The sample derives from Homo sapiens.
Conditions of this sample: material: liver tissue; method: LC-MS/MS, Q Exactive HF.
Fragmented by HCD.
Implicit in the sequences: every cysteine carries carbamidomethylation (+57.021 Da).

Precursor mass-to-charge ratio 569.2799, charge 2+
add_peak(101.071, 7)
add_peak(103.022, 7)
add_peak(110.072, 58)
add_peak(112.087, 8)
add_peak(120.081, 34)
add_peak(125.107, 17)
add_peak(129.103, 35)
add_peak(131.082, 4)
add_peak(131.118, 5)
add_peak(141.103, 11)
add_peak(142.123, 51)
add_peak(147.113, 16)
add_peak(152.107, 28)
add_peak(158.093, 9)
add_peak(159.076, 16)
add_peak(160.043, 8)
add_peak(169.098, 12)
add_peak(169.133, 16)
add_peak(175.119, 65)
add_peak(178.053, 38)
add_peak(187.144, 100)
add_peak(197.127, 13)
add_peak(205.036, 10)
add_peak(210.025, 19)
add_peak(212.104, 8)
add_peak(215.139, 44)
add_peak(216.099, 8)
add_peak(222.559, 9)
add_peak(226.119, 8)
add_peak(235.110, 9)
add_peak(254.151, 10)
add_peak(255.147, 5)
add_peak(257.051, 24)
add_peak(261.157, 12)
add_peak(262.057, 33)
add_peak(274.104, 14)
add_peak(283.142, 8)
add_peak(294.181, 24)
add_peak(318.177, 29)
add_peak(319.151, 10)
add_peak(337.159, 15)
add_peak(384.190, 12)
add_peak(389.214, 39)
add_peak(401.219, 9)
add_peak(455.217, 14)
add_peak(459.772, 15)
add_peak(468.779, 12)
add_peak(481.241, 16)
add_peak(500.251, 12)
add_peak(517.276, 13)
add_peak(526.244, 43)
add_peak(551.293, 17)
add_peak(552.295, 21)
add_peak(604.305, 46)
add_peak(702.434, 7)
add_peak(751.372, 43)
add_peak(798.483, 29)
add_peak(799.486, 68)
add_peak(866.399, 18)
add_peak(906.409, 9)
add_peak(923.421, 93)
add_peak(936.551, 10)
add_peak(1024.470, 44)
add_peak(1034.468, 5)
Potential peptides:
1. LTGDFSQAGNK (confidence 0.99)
Modified residues: none | Precursor error: -0.8 ppm | Share of listed intensity explained: 43% | Bonds covered: 10 of 10 | From protein: Large ribosomal subunit protein mL46 (MRPL46, Q9H2W6) | Location: 239-249 | Taxon: Homo sapiens
Annotation:
mz,ion
101.071,immonium Q
120.081,immonium F
129.103,y1-H2O
147.113,y1
187.144,a2
197.127,b2-H2O
215.139,b2
254.151,b3-H2O
261.157,y2
274.104,int(TGD)
318.177,y3
389.214,y4
500.251,y5-NH3
517.276,y5
604.305,y6
751.372,y7
866.399,y8
923.421,y9
1024.470,y10